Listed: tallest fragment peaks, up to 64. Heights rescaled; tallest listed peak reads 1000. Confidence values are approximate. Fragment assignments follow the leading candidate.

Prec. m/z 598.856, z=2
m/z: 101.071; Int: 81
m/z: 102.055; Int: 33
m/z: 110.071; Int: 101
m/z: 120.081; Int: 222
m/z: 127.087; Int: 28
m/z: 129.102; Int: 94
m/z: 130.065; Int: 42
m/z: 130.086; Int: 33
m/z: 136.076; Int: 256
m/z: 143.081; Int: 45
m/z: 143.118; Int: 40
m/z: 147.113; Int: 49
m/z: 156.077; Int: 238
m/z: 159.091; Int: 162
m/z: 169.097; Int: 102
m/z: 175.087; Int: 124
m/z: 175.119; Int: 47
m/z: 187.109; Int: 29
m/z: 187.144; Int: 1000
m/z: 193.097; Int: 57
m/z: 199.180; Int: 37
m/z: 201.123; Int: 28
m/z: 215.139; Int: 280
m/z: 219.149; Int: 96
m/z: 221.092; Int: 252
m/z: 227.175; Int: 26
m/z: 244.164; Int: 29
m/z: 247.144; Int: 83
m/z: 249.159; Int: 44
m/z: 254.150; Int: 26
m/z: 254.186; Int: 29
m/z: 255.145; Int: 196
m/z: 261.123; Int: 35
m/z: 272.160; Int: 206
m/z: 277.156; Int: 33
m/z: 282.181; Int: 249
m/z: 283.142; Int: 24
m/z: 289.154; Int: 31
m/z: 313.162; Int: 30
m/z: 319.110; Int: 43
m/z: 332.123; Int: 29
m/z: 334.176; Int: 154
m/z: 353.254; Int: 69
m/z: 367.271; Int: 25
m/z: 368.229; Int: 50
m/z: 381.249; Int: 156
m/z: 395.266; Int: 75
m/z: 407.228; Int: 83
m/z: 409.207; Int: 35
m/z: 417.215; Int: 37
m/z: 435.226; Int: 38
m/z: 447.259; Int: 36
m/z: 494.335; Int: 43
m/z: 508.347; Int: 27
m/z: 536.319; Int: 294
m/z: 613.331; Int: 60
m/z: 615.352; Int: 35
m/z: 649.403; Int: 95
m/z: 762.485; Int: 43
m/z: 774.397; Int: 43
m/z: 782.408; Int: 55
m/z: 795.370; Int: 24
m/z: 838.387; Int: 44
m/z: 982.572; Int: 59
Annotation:
ion	m/z
immonium H	110.071
immonium Y	136.076
y_1	156.077
int. PA	169.097
a_2	187.144
int. GY-CO	193.097
int. IL-CO	199.180
b_2	215.139
int. GY	221.092
int. IL	227.175
a_3	244.164
int. YI-CO	249.159
b_3-H2O	254.150
y_2	255.145
b_3	272.160
int. YI	277.156
int. LPA	282.181
int. LGY	334.176
y_3	368.229
int. PAIV	381.249
int. ILPA	395.266
a_4	407.228
b_4-H2O	417.215
b_4	435.226
int. LGYI	447.259
y_5	536.319
y_6	649.403
y_7	762.485
y_9	982.572
Potential peptides:
  TLGYILPAIVH (prob. 99%)
Mods: none | Chemical formula: C58H93N13O14 | Calculated monoisotopic mass: 1195.6965 Da | Explained intensity: 69% | Measured neutral mass: 1195.697 Da | Residues whose order the peaks leave open: T1-L2, P7-A8

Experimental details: organism=Drosophila melanogaster. The digesting enzyme was trypsin. Mass spectrometer Q Exactive, fragmentation HCD.